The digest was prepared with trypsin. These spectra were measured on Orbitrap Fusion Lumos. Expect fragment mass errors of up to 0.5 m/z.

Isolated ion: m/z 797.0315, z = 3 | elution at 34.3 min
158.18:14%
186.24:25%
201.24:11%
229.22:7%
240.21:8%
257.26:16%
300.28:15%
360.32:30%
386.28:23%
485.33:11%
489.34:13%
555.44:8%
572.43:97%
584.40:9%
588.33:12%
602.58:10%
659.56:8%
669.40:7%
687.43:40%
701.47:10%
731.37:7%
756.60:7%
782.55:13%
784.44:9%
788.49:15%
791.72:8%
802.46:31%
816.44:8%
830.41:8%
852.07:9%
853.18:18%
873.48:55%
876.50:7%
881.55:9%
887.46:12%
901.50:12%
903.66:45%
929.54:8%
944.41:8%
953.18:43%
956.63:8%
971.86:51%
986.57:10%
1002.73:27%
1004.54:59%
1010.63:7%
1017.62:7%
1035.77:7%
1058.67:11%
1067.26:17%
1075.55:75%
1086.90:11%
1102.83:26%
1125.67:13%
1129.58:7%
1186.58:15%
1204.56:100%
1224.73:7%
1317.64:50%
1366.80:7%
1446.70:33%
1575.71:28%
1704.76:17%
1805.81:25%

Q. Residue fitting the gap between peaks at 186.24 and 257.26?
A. Difference 71.02, in line with alanine (A) (residue mass 71.04).

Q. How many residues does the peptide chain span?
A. Number of residues: 22.

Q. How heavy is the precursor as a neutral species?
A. The value is 2388.073 Da, the product of (m/z − 1.00728) and 3.

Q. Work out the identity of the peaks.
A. 360.32 is y3, 572.43 is y5, 687.43 is y6, 802.46 is y7, 873.48 is y8, 1004.54 is y9, 1075.55 is y10, 1204.56 is y11, 1317.64 is y12, 659.56 is y12 2+, 1446.70 is y13, 1575.71 is y14, 788.49 is y14 2+, 1704.76 is y15, 853.18 is y15 2+, 1805.81 is y16, 903.66 is y16 2+, 953.18 is y17 2+, 1002.73 is y18 2+, 1067.26 is y19 2+, 1102.83 is y20 2+, 186.24 is b2, 257.26 is b3, 386.28 is b4, 485.33 is b5, 584.40 is b6, 852.07 is b16 2+, 555.44 is y5-NH3, 669.40 is y6-H2O, 784.44 is y7-H2O, 986.57 is y9-H2O, 1186.58 is y11-H2O, 240.21 is b3-NH3, 229.22 is a3, 158.18 is a2 or y1-NH3

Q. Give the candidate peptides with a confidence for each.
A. NAAEVVTEEEIEAMADDPDGKR
Probability: 99%

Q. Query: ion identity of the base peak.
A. m/z 1204.56, ion y11, the last 11 residues (EAMADDPDGKR), charge 1+.

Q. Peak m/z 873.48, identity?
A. m/z 873.48: y8, the last 8 residues (ADDPDGKR), charge 1+.

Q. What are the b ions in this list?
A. b2, b3, b4, b5, b6 and b16.

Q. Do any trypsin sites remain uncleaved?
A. 1; cleavage was missed after K21.